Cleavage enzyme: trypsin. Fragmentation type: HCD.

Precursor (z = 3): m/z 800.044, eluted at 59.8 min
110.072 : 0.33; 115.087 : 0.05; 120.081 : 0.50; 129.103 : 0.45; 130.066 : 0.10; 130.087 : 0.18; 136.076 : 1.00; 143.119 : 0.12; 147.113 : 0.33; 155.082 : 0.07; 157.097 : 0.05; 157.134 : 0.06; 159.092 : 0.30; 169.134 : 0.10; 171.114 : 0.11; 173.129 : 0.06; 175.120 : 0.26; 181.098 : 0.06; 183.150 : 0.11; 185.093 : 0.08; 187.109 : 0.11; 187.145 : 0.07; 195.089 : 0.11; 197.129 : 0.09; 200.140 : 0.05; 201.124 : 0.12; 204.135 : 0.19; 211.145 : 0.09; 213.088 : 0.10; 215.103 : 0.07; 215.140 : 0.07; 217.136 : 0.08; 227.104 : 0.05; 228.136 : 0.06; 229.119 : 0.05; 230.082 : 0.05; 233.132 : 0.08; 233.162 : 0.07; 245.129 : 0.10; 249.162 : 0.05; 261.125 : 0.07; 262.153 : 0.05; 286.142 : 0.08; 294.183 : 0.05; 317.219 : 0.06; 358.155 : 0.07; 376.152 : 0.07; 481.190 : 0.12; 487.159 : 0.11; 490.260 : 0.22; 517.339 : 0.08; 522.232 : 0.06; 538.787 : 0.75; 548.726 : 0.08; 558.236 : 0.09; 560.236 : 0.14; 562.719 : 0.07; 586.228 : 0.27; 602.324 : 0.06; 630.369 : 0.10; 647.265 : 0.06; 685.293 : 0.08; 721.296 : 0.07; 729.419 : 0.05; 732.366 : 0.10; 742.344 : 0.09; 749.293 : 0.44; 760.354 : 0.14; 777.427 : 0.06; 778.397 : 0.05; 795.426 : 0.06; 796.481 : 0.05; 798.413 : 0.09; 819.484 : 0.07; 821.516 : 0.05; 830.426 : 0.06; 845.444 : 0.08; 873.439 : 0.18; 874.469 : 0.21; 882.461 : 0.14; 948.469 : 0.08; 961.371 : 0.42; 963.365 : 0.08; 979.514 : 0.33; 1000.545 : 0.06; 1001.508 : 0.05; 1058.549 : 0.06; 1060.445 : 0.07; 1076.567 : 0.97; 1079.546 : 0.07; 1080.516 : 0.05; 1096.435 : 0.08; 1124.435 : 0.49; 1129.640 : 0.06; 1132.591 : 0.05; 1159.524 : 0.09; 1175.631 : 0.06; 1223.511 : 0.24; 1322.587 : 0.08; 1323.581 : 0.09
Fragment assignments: 147.113: y1 +K, 204.135: y2 +G, 317.219: y3 +L, 517.339: y5 +SL, 795.426: y7 +YD, 882.461: y8 +S, 979.514: y9 +P, 490.260: y9++, 1076.567: y10 +P, 538.787: y10++, 1175.631: y11 +V, 487.159: b4, 586.228: b5 +V, 749.293: b6 +Y, 961.371: b8 +PD, 481.190: b8++, 1124.435: b9 +Y, 562.719: b9++, 1223.511: b10 +V, 1322.587: b11 +V, 129.103: y1-H2O, 130.087: y1-NH3, 187.109: y2-NH3, 777.427: y7-H2O, 778.397: y7-NH3, 1058.549: y10-H2O, 522.232: b5-CH4SO, 685.293: b6-CH4SO, 1060.445: b9-CH4SO, 558.236: a5, 721.296: a6, 143.119: int. LG-CO, 157.097: int. PS-CO, 169.134: int. VP-CO, 171.114: int. LG, 173.129: int. SL-CO, 185.093: int. PS, 197.129: int. VP, 201.124: int. SL, 213.088: int. PD, 261.125: int. YP, 294.183: int. VPP, 376.152: int. YPD, 560.236: int. PPSYD, 647.265: int. PPSYDS, 110.072: immonium H, 136.076: immonium Y, 1323.581: b11 isotope
Proposed peptides:
  M(ox)DSHVYPDYVVPPSYDSLLGK (98%)
Modified residues: oxidation on M1
Formula: C109H160N24O35S
Calculated mass: 2397.1199 Da
Bonds covered: 14 of 20
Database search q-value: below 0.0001